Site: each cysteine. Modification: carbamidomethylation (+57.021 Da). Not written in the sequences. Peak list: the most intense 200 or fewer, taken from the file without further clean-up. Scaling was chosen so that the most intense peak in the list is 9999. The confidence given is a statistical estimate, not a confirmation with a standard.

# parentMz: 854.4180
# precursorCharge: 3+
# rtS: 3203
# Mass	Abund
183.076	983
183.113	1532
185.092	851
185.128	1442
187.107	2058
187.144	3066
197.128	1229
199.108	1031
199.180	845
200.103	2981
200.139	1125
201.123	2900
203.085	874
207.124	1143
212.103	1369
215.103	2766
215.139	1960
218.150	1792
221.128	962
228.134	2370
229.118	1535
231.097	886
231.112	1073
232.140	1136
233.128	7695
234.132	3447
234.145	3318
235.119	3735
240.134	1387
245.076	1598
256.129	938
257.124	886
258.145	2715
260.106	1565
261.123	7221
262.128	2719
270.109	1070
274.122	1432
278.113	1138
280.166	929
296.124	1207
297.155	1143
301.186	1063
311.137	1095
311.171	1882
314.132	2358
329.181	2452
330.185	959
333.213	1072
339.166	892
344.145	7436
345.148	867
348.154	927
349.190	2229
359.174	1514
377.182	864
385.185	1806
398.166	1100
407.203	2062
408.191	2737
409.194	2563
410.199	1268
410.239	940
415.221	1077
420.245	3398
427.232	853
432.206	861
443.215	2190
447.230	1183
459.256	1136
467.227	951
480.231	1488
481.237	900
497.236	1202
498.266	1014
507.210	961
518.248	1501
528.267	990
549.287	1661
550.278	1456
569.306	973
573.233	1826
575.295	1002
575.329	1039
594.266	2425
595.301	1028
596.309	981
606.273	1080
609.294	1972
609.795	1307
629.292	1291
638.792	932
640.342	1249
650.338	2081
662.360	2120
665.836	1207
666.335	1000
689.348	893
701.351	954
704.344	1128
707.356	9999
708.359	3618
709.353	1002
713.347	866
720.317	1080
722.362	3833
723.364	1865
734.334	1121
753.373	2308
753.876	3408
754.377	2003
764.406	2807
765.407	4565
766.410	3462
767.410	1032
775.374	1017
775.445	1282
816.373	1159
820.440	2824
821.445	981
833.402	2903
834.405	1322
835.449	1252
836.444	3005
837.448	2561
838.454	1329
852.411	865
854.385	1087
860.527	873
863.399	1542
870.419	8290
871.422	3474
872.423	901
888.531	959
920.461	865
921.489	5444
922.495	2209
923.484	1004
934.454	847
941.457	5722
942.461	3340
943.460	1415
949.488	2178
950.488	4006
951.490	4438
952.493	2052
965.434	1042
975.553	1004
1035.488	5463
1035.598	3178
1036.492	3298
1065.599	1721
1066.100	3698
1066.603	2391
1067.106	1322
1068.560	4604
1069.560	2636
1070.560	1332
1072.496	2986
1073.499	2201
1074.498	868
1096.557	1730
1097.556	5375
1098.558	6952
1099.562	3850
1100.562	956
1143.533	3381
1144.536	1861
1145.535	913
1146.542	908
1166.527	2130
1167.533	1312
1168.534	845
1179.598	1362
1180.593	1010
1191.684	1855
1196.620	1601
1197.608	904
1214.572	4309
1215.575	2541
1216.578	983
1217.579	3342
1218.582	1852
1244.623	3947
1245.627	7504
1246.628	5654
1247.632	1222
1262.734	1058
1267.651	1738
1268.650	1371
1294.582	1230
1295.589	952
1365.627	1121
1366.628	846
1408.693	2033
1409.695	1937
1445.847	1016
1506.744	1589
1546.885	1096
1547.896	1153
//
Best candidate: TAPHPAFPTDMQAQFTLLNMMAK (secure, 99%)
Formula: C114H177N29O32S3
Error: +1.8 ppm
Matched intensity: 23%
Bond coverage: 15 of 22
Precursor neutral mass: 2560.232 Da
Ion assignments:
| m/z | ion |
|---|---|
| 200.139 | y2-H2O |
| 201.123 | y2-NH3 |
| 218.150 | y2 |
| 296.124 | internal PTD-H2O |
| 314.132 | internal PTD |
| 349.190 | y3 |
| 359.174 | internal LNM |
| 377.182 | internal QFT |
| 407.203 | b4 |
| 480.231 | y4 |
| 481.237 | y4 13C |
| 518.248 | b10++ |
| 550.278 | internal PHPAF |
| 573.233 | internal PTDMQ |
| 575.295 | b6 |
| 629.292 | internal PAFPTD |
| 638.792 | b12-H2O++ |
| 689.348 | y12-H2O++ |
| 704.344 | b7-H2O |
| 707.356 | y6 |
| 708.359 | y6 13C |
| 722.362 | b7 |
| 723.364 | b7 13C |
| 820.440 | y7 |
| 821.445 | y7 13C |
| 863.399 | y15-NH3++ |
| 920.461 | b9 |
| 921.489 | y8 |
| 922.495 | y8 13C |
| 1035.488 | b10 |
| 1036.492 | b10 13C |
| 1068.560 | y9 |
| 1069.560 | y9 13C |
| 1070.560 | y9 13C2 |
| 1166.527 | b11 |
| 1167.533 | b11 13C |
| 1168.534 | b11 13C2 |
| 1179.598 | y10-NH3 |
| 1180.593 | y10-NH3 13C |
| 1196.620 | y10 |
| 1267.651 | y11 |
| 1268.650 | y11 13C |
| 1294.582 | b12 |
| 1295.589 | b12 13C |
| 1365.627 | b13 |
| 1366.628 | b13 13C |

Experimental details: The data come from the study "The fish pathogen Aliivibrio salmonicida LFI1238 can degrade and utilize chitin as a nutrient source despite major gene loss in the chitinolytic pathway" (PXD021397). The sample originates from Aliivibrio salmonicida LFI1238. Conditions of this sample: strain: LFI1238; medium: minimal medium with 1% beta-chitin as sole carbon source; time: mid-exponential phase. Digestion of the proteins employed trypsin. Tandem mass spectra were obtained on Q Exactive by means of HCD fragmentation.